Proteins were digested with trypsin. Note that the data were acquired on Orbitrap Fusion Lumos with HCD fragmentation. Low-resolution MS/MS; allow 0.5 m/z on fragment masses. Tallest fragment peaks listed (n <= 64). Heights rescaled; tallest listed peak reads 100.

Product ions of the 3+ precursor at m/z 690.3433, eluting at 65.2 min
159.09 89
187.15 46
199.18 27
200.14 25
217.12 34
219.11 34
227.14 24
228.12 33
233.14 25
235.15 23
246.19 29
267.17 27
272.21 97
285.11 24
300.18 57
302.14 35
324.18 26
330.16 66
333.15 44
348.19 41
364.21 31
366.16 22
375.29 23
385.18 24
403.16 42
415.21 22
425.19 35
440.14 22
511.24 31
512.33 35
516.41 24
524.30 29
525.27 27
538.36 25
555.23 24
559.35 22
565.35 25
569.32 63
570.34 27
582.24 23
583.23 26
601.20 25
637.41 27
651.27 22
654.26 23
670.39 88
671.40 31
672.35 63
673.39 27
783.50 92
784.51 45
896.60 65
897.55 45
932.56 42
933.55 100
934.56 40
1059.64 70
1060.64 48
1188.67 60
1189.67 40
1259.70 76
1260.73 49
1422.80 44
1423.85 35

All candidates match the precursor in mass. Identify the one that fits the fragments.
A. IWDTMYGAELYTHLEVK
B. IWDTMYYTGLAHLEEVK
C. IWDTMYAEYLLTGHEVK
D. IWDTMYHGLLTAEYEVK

C, i.e. IWDTMYAEYLLTGHEVK.

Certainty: near certain
Matched peaks:
mz,ion
159.09,imm W
228.12,y2-H2O
246.19,y2
272.21,a2
285.11,y5++
300.18,b2
324.18,b5++
375.29,y3
415.21,b3
512.33,y4
516.41,b4
569.32,y5
570.34,y5 isotope
670.39,y6
671.40,y6 isotope
783.50,y7
784.51,y7 isotope
896.60,y8
897.55,y8 isotope
1059.64,y9
1060.64,y9 isotope
1188.67,y10
1189.67,y10 isotope
1259.70,y11
1260.73,y11 isotope
1422.80,y12
1423.85,y12 isotope